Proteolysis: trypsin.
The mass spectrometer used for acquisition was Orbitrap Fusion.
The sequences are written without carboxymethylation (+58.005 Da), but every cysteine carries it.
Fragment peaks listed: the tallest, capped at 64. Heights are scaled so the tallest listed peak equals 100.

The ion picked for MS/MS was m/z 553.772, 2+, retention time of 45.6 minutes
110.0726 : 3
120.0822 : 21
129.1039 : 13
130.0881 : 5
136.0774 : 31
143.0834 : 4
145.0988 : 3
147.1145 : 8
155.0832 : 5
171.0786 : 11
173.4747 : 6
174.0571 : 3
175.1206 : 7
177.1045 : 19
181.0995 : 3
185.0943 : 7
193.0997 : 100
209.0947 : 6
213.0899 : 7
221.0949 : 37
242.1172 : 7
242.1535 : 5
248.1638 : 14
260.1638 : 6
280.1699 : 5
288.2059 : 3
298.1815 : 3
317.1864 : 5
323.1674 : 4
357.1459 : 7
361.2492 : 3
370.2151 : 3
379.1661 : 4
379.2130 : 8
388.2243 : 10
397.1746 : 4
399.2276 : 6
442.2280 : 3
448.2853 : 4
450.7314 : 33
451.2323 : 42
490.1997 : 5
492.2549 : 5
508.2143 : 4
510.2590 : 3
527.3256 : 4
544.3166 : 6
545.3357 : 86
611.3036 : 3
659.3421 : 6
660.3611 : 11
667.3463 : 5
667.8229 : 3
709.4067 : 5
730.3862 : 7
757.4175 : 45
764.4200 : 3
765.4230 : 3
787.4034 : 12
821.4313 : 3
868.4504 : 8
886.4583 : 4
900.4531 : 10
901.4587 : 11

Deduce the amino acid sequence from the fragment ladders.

Neutral mass 1105.529 Da (precursor m/z 553.772, 2+).

y series, read from the C-terminus, beginning at water plus a proton (19.018):
y1 147.1145: +128.0967 = K
y2 248.1638: +101.0493 = T
y3 361.2492: +113.0854 = L/I
y4 448.2853: +87.0361 = S
y5 545.3357: +97.0504 = P
y6 660.3611: +115.0254 = D
y7 757.4175: +97.0564 = P
y8 886.4583: +129.0408 = E
Final y -> MH+: 220.08 = possibly G + Y

These singly charged ions give only part of the sequence: [220.08]EPDPSLTK. Read L as L or I.

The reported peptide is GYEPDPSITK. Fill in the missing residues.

GY accounts for the 220.08 gap (calc. 220.085).
Total: 1105.529 Da calculated, 1105.529 Da from the precursor.

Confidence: 0.99
Ions assigned: y1 (147.1145), y2 (248.1638), y3 (361.2492), y4 (448.2853), y5 (545.3357), y6 (660.3611), y7 (757.4175), y7^2+ (379.2130), y8 (886.4583), b2 (221.0949), y1-18 (129.1039), y1-17 (130.0881), y5-18 (527.3256), y8-18 (868.4504), a2 (193.0997), internal PS (185.0943), internal PD (213.0899), internal PSI-18 (280.1699), internal PSI (298.1815), internal PDPS (397.1746), internal PSIT (399.2276), internal PDPSI (510.2590), imm(Y) (136.0774)